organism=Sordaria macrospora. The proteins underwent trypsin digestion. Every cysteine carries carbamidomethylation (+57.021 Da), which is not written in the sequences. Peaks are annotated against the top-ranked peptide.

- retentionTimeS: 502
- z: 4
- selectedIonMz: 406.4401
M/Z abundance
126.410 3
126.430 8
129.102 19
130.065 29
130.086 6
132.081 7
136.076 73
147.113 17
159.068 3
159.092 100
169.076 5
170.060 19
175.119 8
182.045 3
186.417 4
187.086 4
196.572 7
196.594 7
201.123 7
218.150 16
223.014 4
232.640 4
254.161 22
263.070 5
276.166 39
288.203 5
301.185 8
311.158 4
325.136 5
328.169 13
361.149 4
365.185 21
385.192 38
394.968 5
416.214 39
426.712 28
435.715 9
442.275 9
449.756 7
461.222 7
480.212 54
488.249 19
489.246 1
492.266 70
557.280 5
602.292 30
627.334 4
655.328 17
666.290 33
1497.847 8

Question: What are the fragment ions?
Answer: {"y1": 147.113, "y2": 218.150, "y3": 365.185, "y4": 480.212, "y5": 666.290, "b2": 254.161, "b4": 492.266, "b5": 655.328, "b5 2+": 328.169, "b6 2+": 385.192, "b7 2+": 435.715, "y1-H2O": 129.102, "y1-NH3": 130.086, "y2-NH3": 201.123, "y3-CH4SO": 301.185, "y4-CH4SO": 416.214, "y5-CH4SO": 602.292, "y5-NH3 2+": 325.136, "b7-H2O 2+": 426.712, "a5": 627.334, "int DM(ox)": 263.070, "imm. Y": 136.076, "imm. W": 159.092}

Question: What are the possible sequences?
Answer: RPTHYNTSWDM(ox)AK - 99%

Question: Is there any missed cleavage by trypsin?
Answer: No missed cleavages.

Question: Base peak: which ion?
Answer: At m/z 159.092: imm. W, corresponding to the immonium ion of tryptophan.

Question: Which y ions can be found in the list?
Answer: y1, y2, y3, y4 and y5.